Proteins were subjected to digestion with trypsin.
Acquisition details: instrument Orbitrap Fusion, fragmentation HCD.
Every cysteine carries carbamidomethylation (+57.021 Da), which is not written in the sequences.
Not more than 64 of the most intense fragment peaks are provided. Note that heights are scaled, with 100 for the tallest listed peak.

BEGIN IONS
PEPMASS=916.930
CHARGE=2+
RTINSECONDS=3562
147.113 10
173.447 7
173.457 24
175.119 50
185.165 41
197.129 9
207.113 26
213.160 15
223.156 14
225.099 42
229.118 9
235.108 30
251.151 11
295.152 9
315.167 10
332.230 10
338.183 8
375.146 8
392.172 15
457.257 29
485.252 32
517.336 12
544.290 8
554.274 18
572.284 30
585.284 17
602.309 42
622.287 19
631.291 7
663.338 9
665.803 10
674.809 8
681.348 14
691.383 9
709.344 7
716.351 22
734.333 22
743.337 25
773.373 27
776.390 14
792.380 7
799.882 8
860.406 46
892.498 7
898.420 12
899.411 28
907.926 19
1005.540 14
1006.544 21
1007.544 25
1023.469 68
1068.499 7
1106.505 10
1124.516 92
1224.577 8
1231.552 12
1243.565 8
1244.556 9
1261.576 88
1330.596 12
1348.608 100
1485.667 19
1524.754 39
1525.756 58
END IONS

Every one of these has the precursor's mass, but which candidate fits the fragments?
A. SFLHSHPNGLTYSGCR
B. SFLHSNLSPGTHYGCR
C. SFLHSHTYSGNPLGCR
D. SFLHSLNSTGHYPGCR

C

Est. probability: 0.99
Fragment annotation:
1348.61: y12
1124.52: y10
1261.58: y11
1023.47: y9
175.12: y1
860.41: y8
602.31: y5
225.10: int(HS)
485.25: b4
235.11: b2
572.28: b5
457.26: a4
773.37: y7
207.11: a2
743.34: y13^2+
734.33: y13-H2O^2+
716.35: y6
907.93: p-H2O^2+
1485.67: y13
622.29: y11-H2O^2+
554.27: b5-H2O
585.28: y5-NH3
392.17: y3
223.16: int(LH-CO)
681.35: a6
1231.55: b11
1330.60: y12-H2O
251.15: int(LH)
665.80: y12-H2O^2+
1106.51: y10-H2O
1244.56: y11-NH3
1243.57: y11-H2O
338.18: int(LHS)
799.88: y14^2+
544.29: a5
674.81: y12^2+
375.15: y3-NH3
792.38: b7-H2O
631.29: y11^2+
709.34: b6